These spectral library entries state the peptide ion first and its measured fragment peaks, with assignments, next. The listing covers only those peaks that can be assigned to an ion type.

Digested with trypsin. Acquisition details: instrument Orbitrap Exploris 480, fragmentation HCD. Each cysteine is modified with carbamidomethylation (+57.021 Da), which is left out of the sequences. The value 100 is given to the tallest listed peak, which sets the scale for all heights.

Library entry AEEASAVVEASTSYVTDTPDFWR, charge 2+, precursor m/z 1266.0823
[159.077,5] <int. AS>
[171.112,4] <int. AV>
[173.092,10] <a2>
[175.119,25] <y1>
[201.087,33] <b2>
[258.144,7] <int. SAV>
[259.093,9] <int. EE>
[270.109,7] <int. EAS-H2O>
[288.117,5] <int. EAS>
[300.154,6] <int. VEA>
[312.119,7] <b3-H2O>
[329.182,10] <int. ASAV>
[330.130,38] <b3>
[359.155,8] <int. EASA>
[361.198,13] <y2>
[401.165,22] <b4>
[470.187,33] <b5-H2O>
[488.195,14] <b5>
[508.267,47] <y3>
[531.242,6] <a6>
[541.224,35] <b6-H2O>
[559.235,40] <b6>
[630.310,9] <a7>
[640.293,24] <b7-H2O>
[658.304,45] <b7>
[703.321,6] <y5-NH3>
[720.346,58] <y5>
[739.361,8] <b8-H2O>
[757.373,18] <b8>
[804.369,5] <y6-NH3>
[821.393,100] <y6>
[868.398,5] <b9-H2O>
[886.415,13] <b9>
[936.421,23] <y7>
[939.447,5] <b10-H2O>
[957.452,9] <b10>
[1037.469,58] <y8>
[1136.538,40] <y9>
[1299.601,38] <y10>
[1386.634,49] <y11>
[1487.681,43] <y12>
[1556.702,5] <y13-H2O>
[1574.714,83] <y13>
[1645.752,74] <y14>
[1756.790,16] <y15-H2O>
[1757.771,10] <y15-NH3>
[1774.798,93] <y15>
[1855.857,7] <y16-H2O>
[1873.862,94] <y16>
[1972.934,28] <y17>
[2043.967,9] <y18>
[2131.008,6] <y19>
Confidence: 0.99

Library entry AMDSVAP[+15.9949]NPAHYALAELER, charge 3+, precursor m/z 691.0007
[136.076,20] <Y immonium>
[157.097,9] <int. AP[+15.9949]-CO>
[159.113,9] <int. SV-CO>
[175.090,100] <a2>
[175.119,32] <y1>
[184.108,6] <int. NP-CO>
[185.092,11] <int. AP[+15.9949]>
[187.108,12] <int. SV>
[203.065,12] <int. DS>
[203.085,40] <b2>
[212.103,33] <int. NP>
[247.075,18] <int. MD>
[284.124,19] <int. DSV-H2O>
[287.135,8] <y2-NH3>
[290.116,7] <a3>
[302.134,9] <int. DSV>
[306.155,7] <int. PAH>
[316.096,10] <int. MDS-H2O>
[318.111,18] <b3>
[334.106,7] <int. MDS>
[372.164,7] <int. AHY>
[387.129,19] <b4-H2O>
[405.144,10] <b4>
[417.245,10] <y3>
[551.287,22] <y9++>
[617.325,16] <y5>
[635.333,56] <y11++>
[653.341,5] <int. PAHYAL>
[730.408,17] <y6>
[775.394,7] <y14-H2O++>
[784.397,64] <y14++>
[801.448,43] <y7>
[833.926,7] <y15++>
[834.430,9] <y15++ isotope>
[877.447,19] <y16++>
[934.960,32] <y17++>
[964.510,53] <y8>
[1101.569,45] <y9>
[1172.605,12] <y10>
[1269.658,53] <y11>
[1383.708,11] <y12>
Confidence: 0.98

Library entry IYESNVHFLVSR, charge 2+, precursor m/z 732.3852
[136.076,100] <Y immonium>
[175.119,13] <y1>
[249.159,8] <a2>
[277.154,5] <b2>
[585.299,3] <y10-H2O++>
[636.820,6] <b11-NH3++>
[675.843,5] <y11++>
[758.433,10] <y6>
[857.500,3] <y7>
[1058.571,7] <y9>
[1187.614,9] <y10>
[1272.630,6] <b11-NH3>
Confidence: 0.99

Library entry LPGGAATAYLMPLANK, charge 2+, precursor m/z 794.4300
[129.102,33] <y1-H2O>
[130.086,10] <y1-NH3>
[136.076,39] <Y immonium>
[147.113,14] <y1>
[155.082,9] <int. PG>
[183.149,37] <a2>
[211.145,27] <b2>
[212.102,32] <int. PGG>
[244.129,9] <y2-NH3>
[261.155,31] <y2>
[282.182,14] <int. PLA>
[283.141,53] <int. PGGA>
[315.167,4] <y3-NH3>
[325.187,4] <b4>
[332.193,31] <y3>
[342.186,5] <int. LMP>
[348.193,4] <int. AYL>
[354.177,37] <int. PGGAA>
[368.230,13] <a5>
[396.225,16] <b5>
[439.265,10] <a6>
[455.227,7] <int. PGGAAT>
[467.262,6] <b6>
[525.304,16] <y5-NH3>
[542.330,100] <y5>
[550.302,11] <b7-H2O>
[611.350,7] <a8>
[639.352,6] <b8>
[673.372,35] <y6>
[728.883,5] <y15-H2O++>
[737.885,24] <y15++>
[774.421,7] <a9>
[784.409,9] <b9-H2O>
[786.453,17] <y7>
[802.405,24] <b9>
[949.524,28] <y8>
[1020.560,23] <y9>
[1046.533,12] <b11>
[1121.604,23] <y10>
[1192.643,18] <y11>
[1320.697,5] <y13>
[1377.720,27] <y14>
[1474.778,5] <y15>
Confidence: 0.99

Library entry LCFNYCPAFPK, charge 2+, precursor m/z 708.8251
[120.081,83] <F immonium>
[129.102,30] <y1-H2O>
[130.086,10] <y1-NH3>
[133.043,31] <C(cam) immonium>
[136.076,56] <Y immonium>
[147.113,28] <y1>
[226.155,17] <y2-H2O>
[244.165,100] <y2>
[246.127,32] <a2>
[274.122,72] <b2>
[316.165,17] <int. PAF>
[329.128,22] <int. CPA>
[391.235,30] <y3>
[422.147,15] <int. CFN>
[425.179,14] <int. FNY>
[438.143,14] <int. NYC>
[476.196,16] <int. CPAF>
[492.189,7] <int. YCPA>
[559.324,78] <y5>
[719.356,34] <y6>
[882.418,28] <y7>
[979.428,6] <y8-NH3>
[996.461,48] <y8>
[1143.527,61] <y9>
[1303.560,7] <y10>
Confidence: 0.99